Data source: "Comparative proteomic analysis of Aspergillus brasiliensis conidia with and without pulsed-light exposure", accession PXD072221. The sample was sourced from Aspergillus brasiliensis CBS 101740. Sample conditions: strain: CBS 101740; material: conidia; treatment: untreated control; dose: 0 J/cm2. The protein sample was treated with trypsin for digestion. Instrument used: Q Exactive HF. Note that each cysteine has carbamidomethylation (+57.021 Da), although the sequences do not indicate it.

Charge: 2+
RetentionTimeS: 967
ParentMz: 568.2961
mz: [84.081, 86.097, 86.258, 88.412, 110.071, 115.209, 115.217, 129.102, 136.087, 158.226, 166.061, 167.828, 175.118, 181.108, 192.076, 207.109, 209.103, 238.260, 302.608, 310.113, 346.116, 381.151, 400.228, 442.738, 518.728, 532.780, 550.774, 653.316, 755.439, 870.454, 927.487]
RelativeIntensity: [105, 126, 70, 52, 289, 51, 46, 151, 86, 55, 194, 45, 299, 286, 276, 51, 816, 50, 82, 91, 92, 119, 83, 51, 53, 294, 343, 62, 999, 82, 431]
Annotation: y6 (755.439), b2 (209.103), y8 (927.487), y1 (175.118), y9^2 (532.780), immonium H (110.071), a2 (181.108), immonium L/I (86.097), b4 (381.151), HGD internal (310.113)
Top hit: AHGDPQLLER 0.99
Molecular formula: C48H78N16O16
Monoisotopic mass: 1134.5782 Da
Mass error: -0.5 ppm
Share of listed intensity explained: 64%
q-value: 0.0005
Taxon: Aspergillus brasiliensis
Order taken from the database: G3-D4, P5-E9